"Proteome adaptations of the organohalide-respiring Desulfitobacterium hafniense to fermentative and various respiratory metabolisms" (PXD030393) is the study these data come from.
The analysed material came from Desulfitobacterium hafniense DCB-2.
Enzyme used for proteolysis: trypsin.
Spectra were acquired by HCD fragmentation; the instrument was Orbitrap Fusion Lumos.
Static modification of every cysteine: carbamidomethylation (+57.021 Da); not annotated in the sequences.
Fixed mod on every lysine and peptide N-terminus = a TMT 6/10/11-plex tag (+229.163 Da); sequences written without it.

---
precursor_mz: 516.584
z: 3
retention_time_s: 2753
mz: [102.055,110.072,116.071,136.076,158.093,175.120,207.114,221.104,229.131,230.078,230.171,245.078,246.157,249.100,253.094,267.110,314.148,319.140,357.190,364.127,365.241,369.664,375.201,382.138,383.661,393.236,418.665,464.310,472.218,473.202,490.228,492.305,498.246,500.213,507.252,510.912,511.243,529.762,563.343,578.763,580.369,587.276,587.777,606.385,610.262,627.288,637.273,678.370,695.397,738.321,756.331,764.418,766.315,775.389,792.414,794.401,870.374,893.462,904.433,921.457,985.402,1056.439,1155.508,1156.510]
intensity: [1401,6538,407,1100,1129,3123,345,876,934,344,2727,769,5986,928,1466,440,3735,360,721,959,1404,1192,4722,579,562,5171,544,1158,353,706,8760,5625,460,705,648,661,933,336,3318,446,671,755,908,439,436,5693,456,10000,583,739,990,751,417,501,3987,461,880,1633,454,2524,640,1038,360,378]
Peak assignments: immonium E at 102.055; immonium H at 110.072; immonium Y at 136.076; y1-NH3+ at 158.093; y1+ at 175.120; y2-NH3+ at 229.131; int. DN at 230.078; tag ion at 230.171; int. DE at 245.078; y2+ at 246.157; int. EH-H2O at 249.100; int. HD at 253.094; int. EH at 267.110; y5++ at 314.148; y3-H2O+ at 357.190; int. EHD-H2O at 364.127; a1+ at 365.241; y6-H2O++ at 369.664; y3+ at 375.201; int. EHD at 382.138; b1+ at 393.236; a2+ at 464.310; y4-H2O+ at 472.218; y4-NH3+ at 473.202; y4+ at 490.228; b2+ at 492.305; precursor-NH3+++ at 510.912; precursor-NH3+++ 13C at 511.243; b7++ at 529.762; b3+ at 563.343; b8-NH3++ at 578.763; b8++ at 587.276; b8++ 13C at 587.777; y5-NH3+ at 610.262; y5+ at 627.288; b4+ at 678.370; y6-H2O+ at 738.321; y6+ at 756.331; a5+ at 764.418; b5-NH3+ at 775.389; b5+ at 792.414; y7+ at 870.374; a6+ at 893.462; b6-NH3+ at 904.433; b6+ at 921.457; y8+ at 985.402; y9+ at 1056.439; y10+ at 1155.508; b8-NH3+ at 1156.510
Top hit: YVADNEHDEAR
ID confidence: 0.99
Not ruled out: nothing close
Modifications: only the fixed ones
Chemical formula: C62[13C]4H99N18[15N]O24
Monoisotopic mass: 1546.7215 Da
Intensity explained: 93%
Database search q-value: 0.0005
Protein's organism: Desulfitobacterium hafniense